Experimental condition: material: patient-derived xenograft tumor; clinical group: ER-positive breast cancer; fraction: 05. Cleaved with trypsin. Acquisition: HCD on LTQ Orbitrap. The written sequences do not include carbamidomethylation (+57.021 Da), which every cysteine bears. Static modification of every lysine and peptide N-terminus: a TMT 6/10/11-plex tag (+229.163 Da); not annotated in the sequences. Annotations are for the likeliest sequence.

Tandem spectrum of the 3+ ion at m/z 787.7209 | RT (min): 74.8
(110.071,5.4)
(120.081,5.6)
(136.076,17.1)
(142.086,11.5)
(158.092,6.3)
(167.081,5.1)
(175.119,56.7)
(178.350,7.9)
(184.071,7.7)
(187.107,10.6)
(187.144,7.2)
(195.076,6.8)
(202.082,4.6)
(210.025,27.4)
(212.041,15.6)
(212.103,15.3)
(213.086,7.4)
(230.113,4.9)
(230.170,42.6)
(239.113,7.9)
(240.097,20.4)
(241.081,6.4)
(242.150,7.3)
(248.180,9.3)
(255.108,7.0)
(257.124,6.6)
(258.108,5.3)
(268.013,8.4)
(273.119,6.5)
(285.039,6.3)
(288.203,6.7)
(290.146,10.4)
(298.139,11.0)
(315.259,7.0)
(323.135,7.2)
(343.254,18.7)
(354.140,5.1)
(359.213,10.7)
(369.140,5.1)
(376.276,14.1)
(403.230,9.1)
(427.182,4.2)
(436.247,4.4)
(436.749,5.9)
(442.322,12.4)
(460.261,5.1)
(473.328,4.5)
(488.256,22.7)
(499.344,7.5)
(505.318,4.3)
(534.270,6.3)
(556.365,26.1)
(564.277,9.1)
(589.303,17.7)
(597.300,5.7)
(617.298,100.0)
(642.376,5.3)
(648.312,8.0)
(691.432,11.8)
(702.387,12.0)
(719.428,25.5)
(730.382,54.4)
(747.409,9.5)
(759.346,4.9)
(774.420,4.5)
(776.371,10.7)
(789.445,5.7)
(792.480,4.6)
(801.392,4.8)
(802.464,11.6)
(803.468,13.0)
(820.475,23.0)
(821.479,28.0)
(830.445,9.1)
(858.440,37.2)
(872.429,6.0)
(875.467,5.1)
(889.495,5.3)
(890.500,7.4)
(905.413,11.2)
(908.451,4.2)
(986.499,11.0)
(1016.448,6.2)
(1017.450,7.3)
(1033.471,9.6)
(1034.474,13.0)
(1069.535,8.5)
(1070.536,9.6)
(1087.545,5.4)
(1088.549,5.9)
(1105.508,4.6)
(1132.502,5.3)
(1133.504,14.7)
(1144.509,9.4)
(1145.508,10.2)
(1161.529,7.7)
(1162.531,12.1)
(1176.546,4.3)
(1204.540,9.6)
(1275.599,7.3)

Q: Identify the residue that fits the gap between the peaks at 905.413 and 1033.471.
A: The two peaks differ by 128.058; this matches glutamine (Q), residue mass 128.059.

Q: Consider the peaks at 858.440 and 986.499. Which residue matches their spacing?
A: Spacing 128.059 -> glutamine (Q), residue mass 128.059.

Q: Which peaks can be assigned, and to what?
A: y1 +R at 175.119; y2 +D at 290.146; y3 +L at 403.230; y4 +M at 534.270; y5 +N at 648.312; y6 +Q at 776.371; y7 +E at 905.413; y8 +Q at 1033.471; y9 +Q at 1161.529; b1 +E at 359.213; b2 +E at 488.256; b3 +E at 617.298; b4 +L at 730.382; b5 +Q at 858.440; b6 +Q at 986.499; b7 +T at 1087.545; y1-NH3 at 158.092; y2-NH3 at 273.119; y6-NH3 at 759.346; y8-NH3 at 1016.448; y9-NH3 at 1144.509; b7-H2O at 1069.535; a2 at 460.261; a3 at 589.303; a4 at 702.387; a5 at 830.445; intact tag at 230.170; y8-NH3 isotope at 1017.450; b7-H2O isotope at 1070.536; b7 isotope at 1088.549; y9-NH3 isotope at 1145.508

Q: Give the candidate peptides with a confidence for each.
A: EEELQQTLQQEQNMLDR, 99%